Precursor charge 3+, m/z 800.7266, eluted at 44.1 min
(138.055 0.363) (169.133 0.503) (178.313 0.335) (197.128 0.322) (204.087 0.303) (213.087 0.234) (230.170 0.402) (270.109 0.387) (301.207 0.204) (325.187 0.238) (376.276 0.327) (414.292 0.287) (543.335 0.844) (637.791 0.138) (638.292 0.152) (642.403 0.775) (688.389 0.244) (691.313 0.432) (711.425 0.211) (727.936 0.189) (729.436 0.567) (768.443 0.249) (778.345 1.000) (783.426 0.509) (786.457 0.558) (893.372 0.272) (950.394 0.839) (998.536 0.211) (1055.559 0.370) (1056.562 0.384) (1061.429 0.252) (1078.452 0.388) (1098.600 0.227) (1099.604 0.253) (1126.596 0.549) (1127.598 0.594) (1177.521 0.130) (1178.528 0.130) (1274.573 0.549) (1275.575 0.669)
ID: [+229.1629]-AIEVSGPDGAPVQGN[+0.9840]SGGGGSSGGR - secure
Modifications: a TMT 6/10/11-plex tag on the N-terminus and deamidation on N15
Chemical formula: C94[13C]4H159N30[15N]O39
Calculated monoisotopic mass: 2399.1516 Da
Precursor mass error: +2.7 ppm
Explained intensity: 85%
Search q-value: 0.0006
Observed mass: 2399.158 Da
Explained peaks:
(138.055 0.363) [?] (169.133 0.503) [int. PV-CO] (178.313 0.335) [?] (197.128 0.322) [int. PV] (204.087 0.303) [?] (213.087 0.234) [int. PD] (230.170 0.402) [tag ion] (270.109 0.387) [int. GPD] (301.207 0.204) [b1] (325.187 0.238) [int. PVQ] (376.276 0.327) [?] (414.292 0.287) [b2] (543.335 0.844) [b3] (637.791 0.138) [y15^2+] (638.292 0.152) [y15^2+ 13C] (642.403 0.775) [b4] (688.389 0.244) [?] (691.313 0.432) [y9] (711.425 0.211) [b5-H2O] (727.936 0.189) [?] (729.436 0.567) [b5] (768.443 0.249) [b6-H2O] (778.345 1.000) [y10] (783.426 0.509) [?] (786.457 0.558) [b6] (893.372 0.272) [y11] (950.394 0.839) [y12] (998.536 0.211) [b8] (1055.559 0.370) [b9] (1056.562 0.384) [b9 13C] (1061.429 0.252) [y13-NH3] (1078.452 0.388) [y13] (1098.600 0.227) [a10] (1099.604 0.253) [a10 13C] (1126.596 0.549) [b10] (1127.598 0.594) [b10 13C] (1177.521 0.130) [y14] (1178.528 0.130) [y14 13C] (1274.573 0.549) [y15] (1275.575 0.669) [y15 13C]

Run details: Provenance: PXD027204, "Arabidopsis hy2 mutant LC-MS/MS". The sample under study is from Arabidopsis thaliana. Digestion of the proteins employed trypsin. Measured on Orbitrap Fusion Lumos (HCD).